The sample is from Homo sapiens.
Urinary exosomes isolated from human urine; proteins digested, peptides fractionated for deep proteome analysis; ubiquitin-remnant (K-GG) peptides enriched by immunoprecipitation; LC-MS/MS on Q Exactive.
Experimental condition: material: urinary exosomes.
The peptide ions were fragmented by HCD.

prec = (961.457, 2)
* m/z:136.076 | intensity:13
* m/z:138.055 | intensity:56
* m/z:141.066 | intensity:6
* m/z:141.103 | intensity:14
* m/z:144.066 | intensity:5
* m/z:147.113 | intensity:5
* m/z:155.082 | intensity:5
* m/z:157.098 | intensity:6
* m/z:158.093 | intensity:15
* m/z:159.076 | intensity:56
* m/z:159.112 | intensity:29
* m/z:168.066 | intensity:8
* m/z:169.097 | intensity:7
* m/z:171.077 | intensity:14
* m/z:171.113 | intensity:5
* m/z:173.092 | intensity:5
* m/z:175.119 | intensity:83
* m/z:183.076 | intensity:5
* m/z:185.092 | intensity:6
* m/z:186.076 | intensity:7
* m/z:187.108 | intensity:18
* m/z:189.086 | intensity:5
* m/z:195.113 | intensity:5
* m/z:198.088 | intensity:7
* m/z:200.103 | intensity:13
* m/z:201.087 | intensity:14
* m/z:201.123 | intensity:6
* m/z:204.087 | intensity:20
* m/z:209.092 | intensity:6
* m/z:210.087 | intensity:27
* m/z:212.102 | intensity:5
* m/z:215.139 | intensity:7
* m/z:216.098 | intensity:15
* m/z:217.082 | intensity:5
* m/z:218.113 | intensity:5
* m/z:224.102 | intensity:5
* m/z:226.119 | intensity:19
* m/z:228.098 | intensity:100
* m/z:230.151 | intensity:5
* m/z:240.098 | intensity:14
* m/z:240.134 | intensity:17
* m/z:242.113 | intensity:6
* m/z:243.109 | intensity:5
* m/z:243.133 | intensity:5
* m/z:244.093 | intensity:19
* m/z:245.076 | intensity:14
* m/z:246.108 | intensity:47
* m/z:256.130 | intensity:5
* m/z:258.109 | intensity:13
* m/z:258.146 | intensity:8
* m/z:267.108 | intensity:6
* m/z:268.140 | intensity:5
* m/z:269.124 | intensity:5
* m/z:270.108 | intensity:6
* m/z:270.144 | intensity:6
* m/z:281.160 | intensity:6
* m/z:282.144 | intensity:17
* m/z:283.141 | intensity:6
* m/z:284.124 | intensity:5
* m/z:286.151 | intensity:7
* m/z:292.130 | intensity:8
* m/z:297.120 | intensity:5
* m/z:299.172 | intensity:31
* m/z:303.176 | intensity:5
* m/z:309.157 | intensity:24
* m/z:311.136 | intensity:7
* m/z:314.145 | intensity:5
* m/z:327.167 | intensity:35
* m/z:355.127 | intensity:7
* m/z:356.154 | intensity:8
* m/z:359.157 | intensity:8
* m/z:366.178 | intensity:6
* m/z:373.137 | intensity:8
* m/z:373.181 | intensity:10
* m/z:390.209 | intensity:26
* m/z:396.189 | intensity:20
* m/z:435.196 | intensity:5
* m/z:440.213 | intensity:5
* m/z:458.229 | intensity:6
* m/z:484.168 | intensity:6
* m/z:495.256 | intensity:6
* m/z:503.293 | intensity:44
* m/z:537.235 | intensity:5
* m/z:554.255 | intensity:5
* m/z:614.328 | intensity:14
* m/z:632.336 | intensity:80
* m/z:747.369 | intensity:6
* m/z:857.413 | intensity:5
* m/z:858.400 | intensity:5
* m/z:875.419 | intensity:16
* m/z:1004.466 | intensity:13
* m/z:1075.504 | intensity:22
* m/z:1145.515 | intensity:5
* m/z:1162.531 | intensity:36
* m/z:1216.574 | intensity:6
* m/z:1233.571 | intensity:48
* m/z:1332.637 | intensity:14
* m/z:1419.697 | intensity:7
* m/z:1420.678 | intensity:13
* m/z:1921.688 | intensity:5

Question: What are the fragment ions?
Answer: y1 at 175.119, y2 at 303.176, y3 at 390.209, y4 at 503.293, y5 at 632.336, y6 at 747.369, y7 at 875.419, y8 at 1004.466, y9 at 1075.504, y10 at 1162.531, y11 at 1233.571, y12 at 1332.637, b2 at 159.076, b3 at 246.108, y1-17 at 158.093, y2-17 at 286.151, y3-17 at 373.181, y5-18 at 614.328, y7-18 at 857.413, y7-17 at 858.400, y10-17 at 1145.515, b2-18 at 141.066, b3-18 at 228.098, b4-18 at 327.167, a3 at 218.113, int(VG) at 157.098, int(SV-28) at 159.112, int(SV-18) at 169.097, int(TS-18) at 171.077, int(VA) at 171.113, int(AE-28) at 173.092, int(AE-18) at 183.076, int(SV) at 187.108, int(TS) at 189.086, int(SQ-18) at 198.088, int(AE) at 201.087, int(LS) at 201.123, int(EL-28) at 215.139, int(SQ) at 216.098, int(DE-28) at 217.082, int(EQ-18) at 240.098, int(VGT-18) at 240.134, int(EL) at 243.133, int(QD) at 244.093, int(DE) at 245.076, int(EQ) at 258.109, int(VGT) at 258.146, int(EQD-18) at 355.127, int(ASAE) at 359.157, int(EQD) at 373.137

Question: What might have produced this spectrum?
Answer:
* TGSVGTSVASAEQDELSQR (99%)